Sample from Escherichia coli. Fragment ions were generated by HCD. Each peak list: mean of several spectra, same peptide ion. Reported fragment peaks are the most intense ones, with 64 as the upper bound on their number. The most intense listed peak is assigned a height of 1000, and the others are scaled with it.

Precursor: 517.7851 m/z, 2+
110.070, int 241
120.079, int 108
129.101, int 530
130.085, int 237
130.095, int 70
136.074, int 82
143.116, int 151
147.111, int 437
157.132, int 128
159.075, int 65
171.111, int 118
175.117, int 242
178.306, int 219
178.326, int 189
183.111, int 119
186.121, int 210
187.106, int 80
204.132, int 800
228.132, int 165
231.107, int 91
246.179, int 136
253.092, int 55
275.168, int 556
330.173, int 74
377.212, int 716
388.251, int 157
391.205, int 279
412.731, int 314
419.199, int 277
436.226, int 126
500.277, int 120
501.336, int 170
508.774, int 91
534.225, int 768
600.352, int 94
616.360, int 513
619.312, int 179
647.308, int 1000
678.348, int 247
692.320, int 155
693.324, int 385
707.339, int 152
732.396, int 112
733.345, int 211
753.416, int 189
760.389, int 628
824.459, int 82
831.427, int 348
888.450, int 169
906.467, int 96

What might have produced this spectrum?
Q(pyro)VAHDLLAGK (99%)

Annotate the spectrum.
b6 647.308, y2 204.132, b5 534.225, y7++ 377.212, b7 760.389, y3 275.168, y1-H2O 129.101, y6 616.360, y1 147.111, b8 831.427, y8++ 412.731, a4 391.205, b4 419.199, imm. H 110.070, y1-NH3 130.085, y2-H2O 186.121, y7 753.416, a6 619.312, y5 501.336, b9 888.450, y4 388.251, internal VA-CO 143.116, a2 183.111, internal VA 171.111, a7 732.396, parent-H2O++ 508.774, y8 824.459, y2-NH3 187.106, internal HD 253.092

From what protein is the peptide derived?
Periplasmic protein TrbC (trbC, P18473), residues 198 to 207.

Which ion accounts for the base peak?
Assignment for m/z 647.308: b6, i.e. the first 6 residues (QVAHDL), charge 1+.